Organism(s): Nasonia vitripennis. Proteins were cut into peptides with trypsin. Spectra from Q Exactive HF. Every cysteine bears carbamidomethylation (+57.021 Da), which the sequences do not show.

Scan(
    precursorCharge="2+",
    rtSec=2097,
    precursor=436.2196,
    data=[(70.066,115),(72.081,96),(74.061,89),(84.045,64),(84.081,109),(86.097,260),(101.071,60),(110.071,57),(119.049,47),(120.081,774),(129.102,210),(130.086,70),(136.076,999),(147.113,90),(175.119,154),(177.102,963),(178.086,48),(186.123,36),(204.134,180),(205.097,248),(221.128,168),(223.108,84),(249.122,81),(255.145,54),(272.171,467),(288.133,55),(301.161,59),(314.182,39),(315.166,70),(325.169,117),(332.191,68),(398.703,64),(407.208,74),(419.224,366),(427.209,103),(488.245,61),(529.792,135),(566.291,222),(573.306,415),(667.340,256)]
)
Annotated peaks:
147.113	y1 +K
204.134	y2 +G
332.191	y3 +Q
419.224	y4 +S
566.291	y5 +F
667.340	y6 +T
205.097	b2 +GF
129.102	y1-H2O
130.086	y1-NH3
186.123	y2-H2O
314.182	y3-H2O
315.166	y3-NH3
325.169	y6-H2O(2+)
398.703	y7-H2O(2+)
288.133	b3-H2O
177.102	a2
427.209	precursor-H2O(2+)
221.128	FT-CO internal
249.122	FT internal
74.061	imm T
84.045	imm Q-NH3
84.081	imm K-NH3
101.071	imm Q
120.081	imm F
Candidates:
#1 GFTFSQGK (high)
Modifications: none | Elemental formula: C40H58N10O12 | Theoretical neutral mass: 870.4236 Da | Explained intensity: 59% | Protein: Phosrestin-1 (A0A7M7GE38) | Position in protein: 196-203 | Protein's organism: Nasonia vitripennis